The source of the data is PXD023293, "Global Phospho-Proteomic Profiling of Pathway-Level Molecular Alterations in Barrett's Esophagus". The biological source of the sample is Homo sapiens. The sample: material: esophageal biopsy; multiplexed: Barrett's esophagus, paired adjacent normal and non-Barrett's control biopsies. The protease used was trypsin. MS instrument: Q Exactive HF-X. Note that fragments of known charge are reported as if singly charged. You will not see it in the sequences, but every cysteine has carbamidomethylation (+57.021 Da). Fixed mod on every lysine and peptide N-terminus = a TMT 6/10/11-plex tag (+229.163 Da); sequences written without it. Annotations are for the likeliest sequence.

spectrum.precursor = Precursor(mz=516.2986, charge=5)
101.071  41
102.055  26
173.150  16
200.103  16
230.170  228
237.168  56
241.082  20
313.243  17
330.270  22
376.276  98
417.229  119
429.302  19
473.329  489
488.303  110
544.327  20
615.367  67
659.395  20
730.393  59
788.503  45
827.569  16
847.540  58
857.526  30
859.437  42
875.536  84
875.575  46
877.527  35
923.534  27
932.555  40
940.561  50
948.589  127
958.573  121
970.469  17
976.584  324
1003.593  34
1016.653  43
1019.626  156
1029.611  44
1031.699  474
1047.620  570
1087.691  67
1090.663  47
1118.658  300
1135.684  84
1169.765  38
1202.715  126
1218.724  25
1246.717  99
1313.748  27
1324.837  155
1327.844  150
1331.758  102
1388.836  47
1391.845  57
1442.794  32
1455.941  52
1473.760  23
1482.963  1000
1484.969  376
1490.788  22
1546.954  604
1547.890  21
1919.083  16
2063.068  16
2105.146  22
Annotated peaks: immonium Q (101.071), immonium E (102.055), tag ion (230.170), y(2)++ (237.168), y(1) (376.276), y(2) (473.329), int(DAK) (544.327), int(DAKA) (615.367), y(4) (659.395), b(3) (788.503), a(4) (847.540), b(4)-H2O (857.526), b(4) (875.536), a(5) (948.589), b(5)-H2O (958.573), b(5) (976.584), y(5) (1016.653), a(6) (1019.626), b(6)-H2O (1029.611), b(6) (1047.620), y(6) (1087.691), a(7) (1090.663), b(7) (1118.658), y(7) (1202.715), a(8) (1218.724), b(8) (1246.717), y(8)-H2O (1313.748), y(8) (1331.758), y(9)-NH3 (1442.794), b(10)-NH3 (1473.760), b(10) (1490.788), b(12) (1919.083), b(14) (2105.146)
Sequences that fit:
#1 KSNSTAAQEDAKADPK 0.99
Elemental formula: C99[13C]16H193N25[15N]4O36
Calculated monoisotopic mass: 2576.4581 Da
Mass error: -0.6 ppm
Backbone bonds with an ion: 12 of 15
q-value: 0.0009
Protein match: Zinc finger protein 185 (ZNF185, O15231)
Protein positions: 387-402
Organism: Homo sapiens
Measured neutral mass: 2576.457 Da
Stretches of unproven order: K1-N3, A13-D14